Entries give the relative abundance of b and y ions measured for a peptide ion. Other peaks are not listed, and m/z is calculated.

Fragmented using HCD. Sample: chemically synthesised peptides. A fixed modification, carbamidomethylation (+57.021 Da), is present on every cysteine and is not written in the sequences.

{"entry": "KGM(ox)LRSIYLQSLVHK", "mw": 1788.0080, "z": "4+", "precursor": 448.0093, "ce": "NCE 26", "peak_list": [[142.59, 0.3, "y2++"], [147.11, 6.0, "y1+"], [186.12, 0.2, "b2+"], [192.12, 1.4, "y3++"], [248.67, 3.3, "y4++"], [284.17, 19.3, "y2+"], [292.18, 9.7, "y5++"], [301.68, 0.4, "b5++"], [345.19, 0.9, "b6++"], [356.21, 3.2, "y6++"], [360.21, 0.8, "b9+++"], [383.24, 24.5, "y3+"], [401.73, 26.2, "b7++"], [402.89, 1.4, "b10+++"], [412.75, 1.6, "y7++"], [431.90, 1.6, "b11+++"], [448.60, 4.6, "y11+++"], [483.27, 100.0, "b8++"], [486.29, 0.7, "y12+++"], [496.32, 14.9, "y4+"], [535.30, 0.5, "y13+++"], [539.81, 66.9, "b9++"], [554.31, 8.4, "y14+++"], [583.36, 54.9, "y5+"], [594.34, 0.7, "y10++"], [603.84, 10.1, "b10++"], [647.35, 7.8, "b11++"], [689.38, 0.3, "b6+"], [703.89, 1.4, "b12++"], [711.41, 9.1, "y6+"], [728.94, 0.4, "y12++"], [753.43, 0.9, "b13++"], [802.45, 0.8, "y13++"], [802.46, 0.8, "b7+"], [824.50, 0.9, "y7+"], [965.52, 1.3, "b8+"], [1078.61, 0.3, "b9+"]]}

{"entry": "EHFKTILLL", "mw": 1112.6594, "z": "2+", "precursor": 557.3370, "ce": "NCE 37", "peak_list": [[132.10, 42.7, "y1+"], [245.19, 61.5, "y2+"], [267.11, 100.0, "b2+"], [414.18, 65.6, "b3+"], [542.27, 13.9, "b4+"], [643.32, 21.7, "b5+"], [756.40, 25.6, "b6+"], [869.49, 25.3, "b7+"]]}

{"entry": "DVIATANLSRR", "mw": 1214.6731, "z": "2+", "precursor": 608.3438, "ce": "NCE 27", "peak_list": [[175.12, 23.7, "y1+"], [215.10, 23.9, "b2+"], [323.19, 0.7, "y5++"], [328.19, 20.3, "b3+"], [331.22, 1.1, "y2+"], [358.71, 1.7, "y6++"], [399.22, 10.1, "b4+"], [409.24, 4.4, "y7++"], [418.25, 2.5, "y3+"], [444.75, 8.3, "y8++"], [500.27, 3.3, "b5+"], [501.30, 22.0, "y9++"], [531.34, 1.7, "y4+"], [550.83, 100.0, "y10++"], [571.31, 1.8, "b6+"], [645.38, 3.3, "y5+"], [685.35, 1.0, "b7+"], [716.42, 4.1, "y6+"], [798.44, 1.2, "b8+"], [817.46, 5.0, "y7+"], [888.50, 7.6, "y8+"], [1001.59, 1.6, "y9+"], [1041.57, 10.3, "b10+"]]}

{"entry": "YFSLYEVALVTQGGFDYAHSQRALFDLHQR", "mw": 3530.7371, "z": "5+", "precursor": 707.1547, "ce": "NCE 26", "peak_list": [[147.42, 1.7, "y3+++"], [175.12, 2.7, "y1+"], [277.16, 4.1, "y4++"], [303.18, 1.2, "y2+"], [311.14, 20.2, "b2+"], [398.17, 6.1, "b3+"], [440.24, 1.1, "y3+"], [503.27, 1.0, "y12+++"], [511.26, 2.4, "b4+"], [553.32, 7.4, "y4+"], [578.32, 1.6, "y9++"], [581.30, 3.8, "y14+++"], [619.64, 1.6, "y15+++"], [642.35, 3.5, "y10++"], [668.67, 4.0, "y16+++"], [674.32, 3.2, "b5+"], [685.87, 6.1, "y11++"], [687.67, 14.9, "y17+++"], [706.68, 92.1, "y18+++"], [749.37, 35.0, "y19+++"], [754.40, 8.1, "y12++"], [783.05, 100.0, "y20+++"], [789.92, 5.4, "y13++"], [803.36, 9.2, "b6+"], [815.42, 2.9, "y6+"], [816.07, 33.9, "y21+++"], [853.77, 12.6, "y22+++"], [871.45, 9.3, "y14++"], [877.45, 12.8, "y23+++"], [902.43, 8.7, "b7+"], [910.47, 4.1, "y24+++"], [928.96, 5.2, "y15++"], [953.48, 2.2, "y25+++"], [955.47, 5.8, "b25+++"], [973.47, 16.9, "b8+"], [1002.50, 3.1, "y16++"], [1007.84, 2.3, "y26+++"], [1031.01, 4.5, "y17++"], [1031.51, 4.9, "b27+++"], [1059.52, 20.9, "y18++"], [1086.55, 11.4, "b9+"], [1123.55, 2.5, "y19++"], [1123.57, 2.5, "y29+++"], [1174.07, 5.3, "y20++"], [1185.62, 1.9, "b10+"], [1223.60, 1.5, "y21++"]]}